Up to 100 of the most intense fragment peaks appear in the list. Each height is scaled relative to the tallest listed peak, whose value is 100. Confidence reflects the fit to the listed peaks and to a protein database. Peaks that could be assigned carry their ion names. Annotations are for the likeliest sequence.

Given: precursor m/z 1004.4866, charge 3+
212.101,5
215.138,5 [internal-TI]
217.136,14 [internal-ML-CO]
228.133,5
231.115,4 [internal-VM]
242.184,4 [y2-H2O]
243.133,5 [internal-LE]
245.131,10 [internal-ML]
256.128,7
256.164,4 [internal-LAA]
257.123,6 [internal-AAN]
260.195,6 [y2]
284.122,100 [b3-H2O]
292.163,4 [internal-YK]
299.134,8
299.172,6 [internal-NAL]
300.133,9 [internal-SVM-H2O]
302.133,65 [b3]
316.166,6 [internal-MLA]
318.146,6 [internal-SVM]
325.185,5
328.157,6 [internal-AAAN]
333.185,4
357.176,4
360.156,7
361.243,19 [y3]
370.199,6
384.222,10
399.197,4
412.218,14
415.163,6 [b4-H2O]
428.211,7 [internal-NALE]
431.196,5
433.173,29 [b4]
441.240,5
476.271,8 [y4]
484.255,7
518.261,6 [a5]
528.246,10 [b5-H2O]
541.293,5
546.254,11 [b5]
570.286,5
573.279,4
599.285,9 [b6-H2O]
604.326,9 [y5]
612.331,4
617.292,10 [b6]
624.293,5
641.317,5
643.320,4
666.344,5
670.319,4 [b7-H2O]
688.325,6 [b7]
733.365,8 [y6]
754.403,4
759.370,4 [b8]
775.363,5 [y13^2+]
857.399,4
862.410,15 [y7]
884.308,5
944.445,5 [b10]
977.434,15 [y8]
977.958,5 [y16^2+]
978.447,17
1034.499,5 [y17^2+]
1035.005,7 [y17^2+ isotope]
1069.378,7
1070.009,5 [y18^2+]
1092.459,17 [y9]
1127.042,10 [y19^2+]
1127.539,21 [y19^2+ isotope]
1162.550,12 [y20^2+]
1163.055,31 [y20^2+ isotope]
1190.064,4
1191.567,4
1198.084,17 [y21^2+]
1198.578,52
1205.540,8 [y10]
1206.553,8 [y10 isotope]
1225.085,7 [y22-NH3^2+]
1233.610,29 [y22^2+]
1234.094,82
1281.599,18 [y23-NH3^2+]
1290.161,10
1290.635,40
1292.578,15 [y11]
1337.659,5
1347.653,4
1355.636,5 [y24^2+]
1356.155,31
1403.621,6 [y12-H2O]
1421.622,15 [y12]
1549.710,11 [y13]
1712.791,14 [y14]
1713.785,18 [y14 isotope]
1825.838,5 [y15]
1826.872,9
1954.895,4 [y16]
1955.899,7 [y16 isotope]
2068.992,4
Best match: DSVMLAAANALEIYKESLDDEEQDTIK (confident)
Modified residues: none; Monoisotopic mass: 3010.4329 Da; Mass error: +1.7 ppm; Intensity explained: 64%; Specificity: one end was not made by the enzyme

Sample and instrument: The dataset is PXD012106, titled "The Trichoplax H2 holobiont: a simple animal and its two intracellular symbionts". Derived from Trichoplax sp. H2. Experimental condition: material: whole animals. Digestion was done with trypsin. Acquisition details: instrument Q Exactive, fragmentation HCD.